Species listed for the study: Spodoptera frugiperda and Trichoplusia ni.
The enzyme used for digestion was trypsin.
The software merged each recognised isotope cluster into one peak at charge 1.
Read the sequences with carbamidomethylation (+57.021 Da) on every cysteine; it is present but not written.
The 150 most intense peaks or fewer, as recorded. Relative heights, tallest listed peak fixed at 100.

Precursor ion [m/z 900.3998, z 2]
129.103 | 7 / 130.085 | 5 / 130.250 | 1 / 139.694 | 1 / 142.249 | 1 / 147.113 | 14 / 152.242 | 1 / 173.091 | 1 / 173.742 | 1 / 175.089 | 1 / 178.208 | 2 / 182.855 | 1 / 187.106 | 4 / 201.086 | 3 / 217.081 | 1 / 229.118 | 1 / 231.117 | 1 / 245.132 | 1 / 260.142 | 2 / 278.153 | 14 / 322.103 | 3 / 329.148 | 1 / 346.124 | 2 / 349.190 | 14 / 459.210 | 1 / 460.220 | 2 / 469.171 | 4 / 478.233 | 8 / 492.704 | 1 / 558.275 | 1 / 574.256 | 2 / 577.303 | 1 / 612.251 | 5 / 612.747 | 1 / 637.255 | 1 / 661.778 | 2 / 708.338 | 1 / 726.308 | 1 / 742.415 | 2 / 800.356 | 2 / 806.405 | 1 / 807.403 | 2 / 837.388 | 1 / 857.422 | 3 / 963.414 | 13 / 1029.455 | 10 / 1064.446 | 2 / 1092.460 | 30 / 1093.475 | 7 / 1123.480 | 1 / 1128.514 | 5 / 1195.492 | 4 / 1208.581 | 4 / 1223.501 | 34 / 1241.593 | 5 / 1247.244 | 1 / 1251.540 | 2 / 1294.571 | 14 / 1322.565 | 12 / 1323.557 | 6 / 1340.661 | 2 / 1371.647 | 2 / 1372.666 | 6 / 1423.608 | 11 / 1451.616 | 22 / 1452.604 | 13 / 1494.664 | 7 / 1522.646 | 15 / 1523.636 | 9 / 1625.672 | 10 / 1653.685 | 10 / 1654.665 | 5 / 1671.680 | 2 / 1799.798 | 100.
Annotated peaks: 1799.798 = precursor; 1223.501 = b10; 1092.460 = b9; 1451.616 = b12; 1522.646 = b13; 278.153 = y2; 1294.571 = a11; 147.113 = y1; 349.190 = y3; 963.414 = b8; 1322.565 = b11; 1423.608 = a12; 1653.685 = b14; 1523.636 = b13 isotope; 478.233 = y4; 129.103 = y1-H2O; 130.085 = y1-NH3; 612.251 = b10++; 201.086 = b2; 460.220 = y4-H2O; 260.142 = y2-H2O; 800.356 = y13++; 661.778 = b11++; 708.338 = y6; 229.118 = internal-VE; 329.148 = b3; 577.303 = y5; 726.308 = b12++; 837.388 = y7; 173.091 = a2; 231.117 = internal-MV
Potential peptides:
- AEQAERYDEMVEAMK [almost certain]
Theoretical neutral mass: 1798.7866 Da; Explained intensity: 73%; Termini: one end was not made by the enzyme